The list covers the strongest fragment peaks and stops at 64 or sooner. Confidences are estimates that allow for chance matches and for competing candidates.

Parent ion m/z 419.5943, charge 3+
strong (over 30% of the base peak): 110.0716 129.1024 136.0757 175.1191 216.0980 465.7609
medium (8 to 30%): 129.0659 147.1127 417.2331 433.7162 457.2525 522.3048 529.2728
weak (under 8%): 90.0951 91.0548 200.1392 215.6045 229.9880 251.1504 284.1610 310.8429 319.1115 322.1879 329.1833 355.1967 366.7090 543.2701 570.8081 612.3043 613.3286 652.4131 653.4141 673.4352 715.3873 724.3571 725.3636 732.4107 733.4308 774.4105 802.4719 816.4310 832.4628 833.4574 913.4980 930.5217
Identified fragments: y1 at 175.1191; y8-NH3(2+) at 457.2525; b5-NH3(2+) at 284.1610; y7 at 802.4719; y6 at 673.4352; y8 at 930.5217; y8-NH3 at 913.4980
Peptide call: KVVQETGIKVR [0.90]
PTMs: none
Elemental formula: C55H101N17O16
Monoisotopic mass: 1255.7612 Da
From protein: Integrator complex subunit 6 (Ints6, Q6PCM2)
Species: Mus musculus
Observed mass: 1255.761 Da
Order not shown by the fragments: K1-V3, T6-V10

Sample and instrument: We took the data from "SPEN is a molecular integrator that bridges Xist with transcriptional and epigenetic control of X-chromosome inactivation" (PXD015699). The sample originates from Mus musculus. Experimental condition: material: nuclear extract; extract: GFP-trap immunoprecipitate. For digestion, trypsin was used. The fragmentation method was HCD, and the measurements were made on Q Exactive HF-X.